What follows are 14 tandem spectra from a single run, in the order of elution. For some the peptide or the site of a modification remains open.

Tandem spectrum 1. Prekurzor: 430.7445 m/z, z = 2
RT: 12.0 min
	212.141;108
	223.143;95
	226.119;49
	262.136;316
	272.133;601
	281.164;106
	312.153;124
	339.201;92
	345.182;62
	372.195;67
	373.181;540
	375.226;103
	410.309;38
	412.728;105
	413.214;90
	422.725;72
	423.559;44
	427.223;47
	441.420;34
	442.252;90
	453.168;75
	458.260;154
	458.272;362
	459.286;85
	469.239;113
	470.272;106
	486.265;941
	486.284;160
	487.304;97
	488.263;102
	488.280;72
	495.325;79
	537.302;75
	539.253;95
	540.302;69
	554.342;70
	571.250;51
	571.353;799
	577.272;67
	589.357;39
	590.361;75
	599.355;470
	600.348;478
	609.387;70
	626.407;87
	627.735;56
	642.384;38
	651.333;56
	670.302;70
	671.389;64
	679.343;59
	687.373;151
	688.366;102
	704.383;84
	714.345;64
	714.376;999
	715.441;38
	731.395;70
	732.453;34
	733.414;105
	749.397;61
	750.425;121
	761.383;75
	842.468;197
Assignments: 262.14 (y2); 375.23 (y3); 589.36 (y5); 704.38 (y6); 272.13 (b2); 373.18 (b3); 486.27 (b4); 599.36 (b5); 714.38 (b6); 571.35 (y5-H2O); 469.24 (b4-NH3); 345.18 (a3); 458.27 (a4)
Suggested sequence: RDTIIDK
ID confidence: high, 95%
Calculated monoisotopic mass: 859.4763 Da
Precursor error: -2.2 ppm
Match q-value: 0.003
Source protein: DNA-directed RNA polymerase subunit beta (rpoB, A5FIJ3)
Peptide ends: one end was not made by the enzyme

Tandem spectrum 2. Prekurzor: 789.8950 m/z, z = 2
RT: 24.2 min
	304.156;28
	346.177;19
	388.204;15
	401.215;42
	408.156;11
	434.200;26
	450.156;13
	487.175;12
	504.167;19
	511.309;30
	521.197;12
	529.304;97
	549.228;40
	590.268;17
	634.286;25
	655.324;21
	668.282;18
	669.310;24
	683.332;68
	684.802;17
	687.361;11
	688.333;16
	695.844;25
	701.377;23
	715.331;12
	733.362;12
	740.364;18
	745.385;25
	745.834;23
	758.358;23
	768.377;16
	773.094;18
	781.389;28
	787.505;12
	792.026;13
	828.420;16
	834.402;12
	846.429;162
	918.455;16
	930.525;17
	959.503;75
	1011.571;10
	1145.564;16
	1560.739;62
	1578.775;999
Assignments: 304.16 (y2); 401.22 (y3); 529.30 (y4); 745.39 (y6); 846.43 (y7); 959.50 (y8); 1145.56 (y10); 683.33 (y12^2); 740.36 (y13^2); 434.20 (b4); 549.23 (b5); 733.36 (b7); 834.40 (b8); 828.42 (y7-H2O); 715.33 (b7-H2O); 781.39 (precursor-NH3^2); 1578.78 (precursor)
Suggested sequence: VNGYDAITTDKPER
ID confidence: very high, 99%
Calculated monoisotopic mass: 1577.7686 Da
Precursor error: +4.4 ppm
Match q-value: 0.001
Source protein: Large ribosomal subunit protein uL2 (rplB, A5FMZ7)
Peptide ends: one end was not made by the enzyme

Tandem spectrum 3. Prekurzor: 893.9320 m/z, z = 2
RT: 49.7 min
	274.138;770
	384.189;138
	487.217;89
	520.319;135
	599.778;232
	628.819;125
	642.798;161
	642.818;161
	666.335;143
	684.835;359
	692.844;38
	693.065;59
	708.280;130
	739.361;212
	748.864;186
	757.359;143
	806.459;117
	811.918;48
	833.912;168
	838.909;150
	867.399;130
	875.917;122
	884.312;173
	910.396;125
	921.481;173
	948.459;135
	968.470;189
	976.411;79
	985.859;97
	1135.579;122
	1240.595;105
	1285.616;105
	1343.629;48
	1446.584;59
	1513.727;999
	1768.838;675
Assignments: 274.14 (y3); 520.32 (b5); 806.46 (b8); 921.48 (b9); 642.82 (b12^2); 1513.73 (b14); 757.36 (b14^2); 384.19 (y4-H2O); 684.84 (b13-NH3^2); 748.86 (b14-NH3^2)
Suggested sequence: GLIVHQGTDDFTTQPTG
ID confidence: high, 85%
Competing matches: anything else [very low, 15%]
Calculated monoisotopic mass: 1785.8533 Da
Precursor error: -2.2 ppm
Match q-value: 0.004
Peptide ends: one end was not made by the enzyme

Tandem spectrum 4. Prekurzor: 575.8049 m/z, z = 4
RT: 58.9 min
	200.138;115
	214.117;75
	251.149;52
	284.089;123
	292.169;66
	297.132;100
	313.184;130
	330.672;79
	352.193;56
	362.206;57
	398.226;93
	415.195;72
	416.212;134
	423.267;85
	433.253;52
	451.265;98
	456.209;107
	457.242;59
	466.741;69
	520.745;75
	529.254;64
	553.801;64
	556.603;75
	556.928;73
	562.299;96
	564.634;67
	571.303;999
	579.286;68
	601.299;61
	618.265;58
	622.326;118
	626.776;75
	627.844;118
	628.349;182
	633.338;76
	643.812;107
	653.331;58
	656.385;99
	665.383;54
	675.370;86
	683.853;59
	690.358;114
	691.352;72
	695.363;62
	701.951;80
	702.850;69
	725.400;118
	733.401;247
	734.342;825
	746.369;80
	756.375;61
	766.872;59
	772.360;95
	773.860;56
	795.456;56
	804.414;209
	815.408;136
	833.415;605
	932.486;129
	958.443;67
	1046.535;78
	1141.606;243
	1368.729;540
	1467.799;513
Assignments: 416.21 (y4); 1141.61 (y10); 571.30 (y10^2); 627.84 (y11^2); 1368.73 (y12); 1467.80 (y13); 251.15 (b2); 352.19 (b3); 451.27 (b4); 734.34 (b7); 833.42 (b8); 932.49 (b9); 466.74 (b9^2); 1046.54 (b10); 562.30 (y10-H2O^2); 725.40 (y13-H2O^2); 433.25 (b4-H2O); 815.41 (b8-H2O); 214.12 (VN internal); 284.09 (N(-17.03)GE internal); 313.18 (VVN internal); 628.35 (y11^2 isotope)
Suggested sequence: HITVN(-17.03)GEVVNIPSYHLKPGDK
ID confidence: very low, 35%
Competing matches: anything else [moderate, 65%]

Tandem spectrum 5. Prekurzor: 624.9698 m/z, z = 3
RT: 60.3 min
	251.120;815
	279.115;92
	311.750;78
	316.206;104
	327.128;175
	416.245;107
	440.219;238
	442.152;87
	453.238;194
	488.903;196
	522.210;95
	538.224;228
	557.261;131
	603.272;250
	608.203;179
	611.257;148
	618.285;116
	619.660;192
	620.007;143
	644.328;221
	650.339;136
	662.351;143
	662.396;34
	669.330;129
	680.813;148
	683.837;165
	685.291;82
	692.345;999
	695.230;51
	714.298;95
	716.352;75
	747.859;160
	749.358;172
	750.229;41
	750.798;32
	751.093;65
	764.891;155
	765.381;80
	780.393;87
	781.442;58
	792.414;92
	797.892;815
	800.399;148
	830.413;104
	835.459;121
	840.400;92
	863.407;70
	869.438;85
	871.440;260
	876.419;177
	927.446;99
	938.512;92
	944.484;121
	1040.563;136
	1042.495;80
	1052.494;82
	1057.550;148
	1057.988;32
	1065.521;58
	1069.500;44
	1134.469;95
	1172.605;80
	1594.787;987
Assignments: 416.25 (y4); 944.48 (y8); 1057.55 (y9); 1172.61 (y10); 692.35 (y12^2); 749.36 (y13^2); 1594.79 (y14); 797.89 (y14^2); 871.44 (y15^2); 279.12 (b2); 927.45 (y8-NH3); 683.84 (y12-NH3^2); 251.12 (a2); 327.13 (PND internal); 538.22 (PNPND internal); 603.27 (PNDIY internal)
Suggested sequence: MFPNPNDIYLHDTPAK
ID confidence: very high, 99%
Calculated monoisotopic mass: 1871.8876 Da
Precursor error: -0.0 ppm
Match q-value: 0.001
Peptide ends: one end was not made by the enzyme

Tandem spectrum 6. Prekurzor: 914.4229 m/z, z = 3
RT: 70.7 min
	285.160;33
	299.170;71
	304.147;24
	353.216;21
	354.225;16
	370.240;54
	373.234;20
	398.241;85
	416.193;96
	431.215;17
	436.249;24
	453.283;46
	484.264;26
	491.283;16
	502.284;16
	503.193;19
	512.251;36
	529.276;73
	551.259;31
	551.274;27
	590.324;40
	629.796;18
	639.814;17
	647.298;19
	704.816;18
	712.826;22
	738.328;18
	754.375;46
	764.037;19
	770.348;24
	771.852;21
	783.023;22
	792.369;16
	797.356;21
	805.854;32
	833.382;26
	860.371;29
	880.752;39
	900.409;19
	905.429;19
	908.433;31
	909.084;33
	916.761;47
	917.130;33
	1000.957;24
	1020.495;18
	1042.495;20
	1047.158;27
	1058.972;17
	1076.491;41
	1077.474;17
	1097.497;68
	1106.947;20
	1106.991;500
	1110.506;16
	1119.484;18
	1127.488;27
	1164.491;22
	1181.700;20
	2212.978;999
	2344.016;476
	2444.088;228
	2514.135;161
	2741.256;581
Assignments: 590.32 (y6); 2212.98 (y21); 1106.99 (y21^2); 2344.02 (y22); 2514.14 (y24); 299.17 (b3); 398.24 (b4); 529.28 (b5); 512.25 (b5-NH3); 908.43 (precursor-H2O^3); 2741.26 (precursor); 416.19 (NAVM internal)
Suggested sequence: INAVMPDGTAVTTMDAQSYYTTVGGR and a sodium ion in place of a proton (+21.982 Da), position not fixed by the fragments
ID confidence: low, 40%
Competing matches: anything else [low, 60%]

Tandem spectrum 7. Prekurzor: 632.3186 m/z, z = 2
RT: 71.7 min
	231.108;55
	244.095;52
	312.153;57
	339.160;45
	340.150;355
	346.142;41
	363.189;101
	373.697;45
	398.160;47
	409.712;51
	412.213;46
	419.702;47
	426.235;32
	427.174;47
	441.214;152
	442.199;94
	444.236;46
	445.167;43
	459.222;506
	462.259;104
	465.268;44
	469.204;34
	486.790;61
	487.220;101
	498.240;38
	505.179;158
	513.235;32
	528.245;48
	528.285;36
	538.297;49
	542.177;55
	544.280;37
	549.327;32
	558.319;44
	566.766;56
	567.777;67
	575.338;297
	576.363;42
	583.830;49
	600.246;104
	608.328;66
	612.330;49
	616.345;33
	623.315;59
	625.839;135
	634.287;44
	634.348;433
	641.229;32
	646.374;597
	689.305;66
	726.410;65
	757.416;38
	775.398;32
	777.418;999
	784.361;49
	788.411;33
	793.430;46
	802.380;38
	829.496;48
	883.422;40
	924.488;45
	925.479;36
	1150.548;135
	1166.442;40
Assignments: 363.19 (y3); 462.26 (y4); 575.34 (y5); 646.37 (y6); 777.42 (y7); 924.49 (y8); 1150.55 (y10); 340.15 (b3); 487.22 (b4); 689.31 (b6); 802.38 (b7); 558.32 (y5-NH3); 566.77 (y10-H2O^2); 469.20 (b4-H2O); 600.25 (b5-H2O); 784.36 (b7-H2O); 312.15 (a3); 459.22 (a4); 623.32 (precursor-H2O^2); 505.18 (N(-17.03)EFM internal)
Suggested sequence: IN(-17.03)EFMALVESK
ID confidence: moderate, 70%
Competing matches: anything else [very low, 30%]

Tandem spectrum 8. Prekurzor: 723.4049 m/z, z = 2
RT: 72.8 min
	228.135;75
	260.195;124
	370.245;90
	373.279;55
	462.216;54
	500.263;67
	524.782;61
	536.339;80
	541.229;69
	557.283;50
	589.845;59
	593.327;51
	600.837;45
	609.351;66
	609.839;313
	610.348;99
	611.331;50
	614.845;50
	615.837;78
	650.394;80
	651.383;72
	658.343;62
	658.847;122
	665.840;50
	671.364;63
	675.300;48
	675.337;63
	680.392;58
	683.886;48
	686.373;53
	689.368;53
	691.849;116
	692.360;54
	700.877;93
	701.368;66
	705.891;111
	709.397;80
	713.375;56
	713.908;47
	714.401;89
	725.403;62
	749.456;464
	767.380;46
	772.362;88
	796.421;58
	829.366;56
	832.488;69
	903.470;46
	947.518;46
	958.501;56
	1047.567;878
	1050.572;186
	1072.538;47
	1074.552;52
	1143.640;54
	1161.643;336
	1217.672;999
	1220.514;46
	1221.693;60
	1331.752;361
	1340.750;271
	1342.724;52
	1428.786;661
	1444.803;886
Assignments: 260.20 (y2); 373.28 (y3); 536.34 (y4); 650.39 (y5); 749.46 (y6); 524.78 (y9^2); 1161.64 (y10); 609.84 (y11^2); 1331.75 (y12); 228.14 (b2); 796.42 (b8); 832.49 (y7-H2O); 1143.64 (y10-H2O); 600.84 (y11-H2O^2); 714.40 (precursor-H2O^2)
Suggested sequence: NLGLN(-17.03)TTVNYILK
ID confidence: moderate, 70%
Competing matches: anything else [very low, 30%]

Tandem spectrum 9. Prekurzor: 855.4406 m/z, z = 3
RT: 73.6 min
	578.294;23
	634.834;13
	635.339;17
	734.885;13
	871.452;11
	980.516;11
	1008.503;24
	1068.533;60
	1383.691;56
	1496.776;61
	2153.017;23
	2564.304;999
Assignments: 1068.53 (y9); 2153.02 (y18); 871.45 (b8); 1008.50 (b9); 578.29 (b10^2); 634.83 (b11^2); 1383.69 (b12); 1496.78 (b13); 980.52 (a9); 2564.30 (precursor); 635.34 (b11^2 isotope)
Suggested sequence: IGLKDENTHFLDLPFYETGQVK
ID confidence: high, 90%
Calculated monoisotopic mass: 2563.2959 Da
Precursor error: +1.6 ppm
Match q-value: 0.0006
Source protein: Glucosamine-6-phosphate deaminase (nagB, A0A1M5IBR7)
Peptide ends: one end was not made by the enzyme

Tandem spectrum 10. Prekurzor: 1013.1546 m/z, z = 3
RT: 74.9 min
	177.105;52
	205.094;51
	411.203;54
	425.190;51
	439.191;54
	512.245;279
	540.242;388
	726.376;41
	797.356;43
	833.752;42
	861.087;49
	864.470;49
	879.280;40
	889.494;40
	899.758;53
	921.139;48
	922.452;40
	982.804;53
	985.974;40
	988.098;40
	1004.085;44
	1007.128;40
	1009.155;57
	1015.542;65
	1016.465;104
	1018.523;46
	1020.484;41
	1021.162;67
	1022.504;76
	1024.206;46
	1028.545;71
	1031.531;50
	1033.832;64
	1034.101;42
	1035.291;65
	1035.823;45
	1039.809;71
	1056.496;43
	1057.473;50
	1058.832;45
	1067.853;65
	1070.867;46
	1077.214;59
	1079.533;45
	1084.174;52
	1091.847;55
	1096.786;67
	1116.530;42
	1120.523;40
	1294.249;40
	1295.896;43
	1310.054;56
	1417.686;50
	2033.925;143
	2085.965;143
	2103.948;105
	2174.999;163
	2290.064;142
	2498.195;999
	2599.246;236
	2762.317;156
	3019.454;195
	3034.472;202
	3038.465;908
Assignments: no ion series assigned
Suggested sequence: unassigned

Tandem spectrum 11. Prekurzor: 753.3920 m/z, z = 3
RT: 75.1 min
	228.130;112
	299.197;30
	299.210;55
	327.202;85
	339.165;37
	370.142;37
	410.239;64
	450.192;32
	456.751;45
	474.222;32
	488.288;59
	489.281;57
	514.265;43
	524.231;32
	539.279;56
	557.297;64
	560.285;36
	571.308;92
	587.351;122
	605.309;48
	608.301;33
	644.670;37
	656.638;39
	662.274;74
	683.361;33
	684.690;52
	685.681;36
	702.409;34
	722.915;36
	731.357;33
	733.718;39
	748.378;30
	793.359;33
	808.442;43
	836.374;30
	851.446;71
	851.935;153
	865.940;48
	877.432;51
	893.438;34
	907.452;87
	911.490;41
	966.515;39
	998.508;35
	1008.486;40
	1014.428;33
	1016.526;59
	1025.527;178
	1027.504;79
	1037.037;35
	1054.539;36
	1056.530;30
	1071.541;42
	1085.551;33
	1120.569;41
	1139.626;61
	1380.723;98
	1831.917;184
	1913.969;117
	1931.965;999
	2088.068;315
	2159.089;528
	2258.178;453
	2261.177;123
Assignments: 488.29 (y5); 587.35 (y6); 911.49 (y9); 1139.63 (y11); 1380.72 (y13); 851.45 (y16^2); 1931.97 (y18); 2088.07 (y20); 2159.09 (y21); 228.13 (b3); 327.20 (b4); 557.30 (b6); 731.36 (b8); 907.45 (y17-NH3^2); 1913.97 (y18-H2O); 1071.54 (y21-NH3^2); 410.24 (b5-H2O); 539.28 (b6-H2O); 2258.18 (precursor)
Suggested sequence: VAGVTESSFQLIDNIN(-17.03)VGGQVK
ID confidence: very low, 35%
Competing matches: VAGVTESSFQLIDN(-17.03)INVGGQVK [very low, 35%]; anything else [very low, 30%]
Too few site-determining ions to place the modification firmly.

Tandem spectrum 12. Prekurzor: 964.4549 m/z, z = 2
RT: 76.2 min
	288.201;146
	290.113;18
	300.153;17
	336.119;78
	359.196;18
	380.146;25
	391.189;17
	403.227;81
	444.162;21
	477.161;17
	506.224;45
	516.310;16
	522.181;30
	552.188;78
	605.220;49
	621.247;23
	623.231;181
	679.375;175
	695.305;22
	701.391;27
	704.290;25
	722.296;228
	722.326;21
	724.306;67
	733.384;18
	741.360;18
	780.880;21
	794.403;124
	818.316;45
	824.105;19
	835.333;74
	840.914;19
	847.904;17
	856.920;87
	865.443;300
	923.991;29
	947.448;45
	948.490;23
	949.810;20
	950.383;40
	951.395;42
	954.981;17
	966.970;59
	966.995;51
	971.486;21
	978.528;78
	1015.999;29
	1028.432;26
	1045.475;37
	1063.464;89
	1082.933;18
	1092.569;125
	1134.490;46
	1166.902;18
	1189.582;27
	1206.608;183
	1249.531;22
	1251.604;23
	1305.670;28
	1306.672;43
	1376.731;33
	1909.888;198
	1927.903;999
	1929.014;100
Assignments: 288.20 (y2); 403.23 (y3); 516.31 (y4); 679.38 (y5); 794.40 (y6); 865.44 (y7); 978.53 (y8); 1092.57 (y9); 1206.61 (y10); 1305.67 (y11); 1376.73 (y12); 380.15 (b3); 552.19 (b5); 623.23 (b6); 722.30 (b7); 950.38 (b9); 1063.46 (b10); 1134.49 (b11); 1249.53 (b12); 1189.58 (y10-NH3); 847.90 (y15-NH3^2); 605.22 (b6-H2O); 704.29 (b7-H2O); 818.32 (b8-H2O); 1045.48 (b10-H2O); 1927.90 (precursor); 300.15 (IAD internal); 336.12 (DYG internal); 1306.67 (y11 isotope)
Suggested sequence: TDYGDAVNNIADYIDIR
ID confidence: very high, 99%
Calculated monoisotopic mass: 1926.8959 Da
Precursor error: -0.4 ppm
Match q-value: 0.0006
Peptide ends: one end was not made by the enzyme

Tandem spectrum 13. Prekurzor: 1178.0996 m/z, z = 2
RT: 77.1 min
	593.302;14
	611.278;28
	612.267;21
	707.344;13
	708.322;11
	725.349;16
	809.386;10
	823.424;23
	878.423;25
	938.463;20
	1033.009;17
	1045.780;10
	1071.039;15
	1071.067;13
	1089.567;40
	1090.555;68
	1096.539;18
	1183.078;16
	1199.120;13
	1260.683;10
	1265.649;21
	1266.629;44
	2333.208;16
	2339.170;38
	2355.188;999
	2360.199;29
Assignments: 593.30 (y5); 707.34 (y6); 1089.57 (y10); 612.27 (b6); 725.35 (b7); 938.46 (b9); 1096.54 (b11); 1266.63 (b13); 708.32 (b7-NH3); 2355.19 (precursor)
Suggested sequence: DPN(+0.98)GNIIVNSAGIPLATNGFDVR
ID confidence: moderate, 65%
Competing matches: DPNGN(+0.98)IIVNSAGIPLATNGFDVR [very low, 15%]; anything else [very low, 20%]
Too few site-determining ions to place the modification firmly.

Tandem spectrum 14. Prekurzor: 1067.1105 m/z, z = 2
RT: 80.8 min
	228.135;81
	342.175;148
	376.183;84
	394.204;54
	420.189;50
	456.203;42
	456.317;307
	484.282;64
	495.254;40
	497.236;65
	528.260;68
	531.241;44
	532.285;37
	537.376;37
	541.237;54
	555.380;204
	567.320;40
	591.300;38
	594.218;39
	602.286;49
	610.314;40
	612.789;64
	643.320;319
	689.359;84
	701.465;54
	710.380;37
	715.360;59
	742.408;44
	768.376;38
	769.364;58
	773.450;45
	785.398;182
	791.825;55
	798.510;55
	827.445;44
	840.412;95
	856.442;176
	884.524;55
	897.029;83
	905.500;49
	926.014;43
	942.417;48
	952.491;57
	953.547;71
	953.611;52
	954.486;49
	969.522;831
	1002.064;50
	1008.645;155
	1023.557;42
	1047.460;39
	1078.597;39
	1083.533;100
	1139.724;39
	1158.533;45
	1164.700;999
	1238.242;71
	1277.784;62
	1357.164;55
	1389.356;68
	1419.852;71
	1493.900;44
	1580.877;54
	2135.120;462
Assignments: 456.32 (y4); 555.38 (y5); 953.61 (y9); 1164.70 (y11); 1277.78 (y12); 1419.85 (y14); 953.55 (y19^2); 228.14 (b2); 342.18 (b3); 643.32 (b6); 785.40 (b8); 856.44 (b9); 969.52 (b10); 495.25 (b5-NH3); 768.38 (b8-NH3); 952.49 (b10-NH3); 497.24 (PNGN(+0.98)L internal)
Suggested sequence: NINLGMAAALPNGN(+0.98)LIVPVIK
ID confidence: moderate, 65%
Competing matches: NINLGMAAALPN(+0.98)GNLIVPVIK [very low, 30%]
Too few site-determining ions to place the modification firmly.

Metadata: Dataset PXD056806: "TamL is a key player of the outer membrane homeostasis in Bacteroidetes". Species: Flavobacterium johnsoniae. Outer membrane or OMV proteins digested by FASP with trypsin; nanoLC (C18 Aurora 25 cm, 60 min gradient) on timsTOF Pro with DDA-PASEF. Proteolytic enzyme: trypsin. MS/MS acquired on timsTOF Pro.